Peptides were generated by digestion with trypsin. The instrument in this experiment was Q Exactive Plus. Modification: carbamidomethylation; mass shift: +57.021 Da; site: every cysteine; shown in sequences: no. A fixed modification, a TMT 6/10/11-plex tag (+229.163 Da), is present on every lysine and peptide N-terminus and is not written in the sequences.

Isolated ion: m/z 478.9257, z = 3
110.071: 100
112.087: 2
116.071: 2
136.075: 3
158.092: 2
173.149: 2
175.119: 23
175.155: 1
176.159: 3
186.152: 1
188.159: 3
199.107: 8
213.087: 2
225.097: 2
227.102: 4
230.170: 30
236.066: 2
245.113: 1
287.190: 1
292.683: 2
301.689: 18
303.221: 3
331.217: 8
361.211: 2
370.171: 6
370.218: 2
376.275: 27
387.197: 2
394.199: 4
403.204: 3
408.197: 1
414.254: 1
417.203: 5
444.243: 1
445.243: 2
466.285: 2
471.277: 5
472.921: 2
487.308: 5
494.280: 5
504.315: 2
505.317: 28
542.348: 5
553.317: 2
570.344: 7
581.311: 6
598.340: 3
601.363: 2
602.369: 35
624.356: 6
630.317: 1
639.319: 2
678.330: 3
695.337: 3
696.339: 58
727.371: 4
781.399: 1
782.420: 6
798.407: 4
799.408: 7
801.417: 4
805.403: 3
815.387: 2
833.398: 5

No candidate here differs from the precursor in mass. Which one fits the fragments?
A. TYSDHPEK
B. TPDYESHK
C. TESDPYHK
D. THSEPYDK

A, which is TYSDHPEK.

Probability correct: 99%
Peak labels:
immonium H 110.07
immonium Y 136.08
internal PE-CO 199.11
internal PE 227.10
tag ion 230.17
y3-H2O²⁺ 292.68
y3²⁺ 301.69
a1 303.22
b1 331.22
y4-H2O²⁺ 361.21
y4²⁺ 370.22
y1 376.28
b5-H2O²⁺ 408.20
b5²⁺ 417.20
a2 466.29
precursor-H2O³⁺ 472.92
y2-H2O 487.31
b2 494.28
y2 505.32
a3 553.32
b3 581.31
y3 602.37
b4-H2O 678.33
b4 696.34
a5 805.40
b5-H2O 815.39
b5 833.40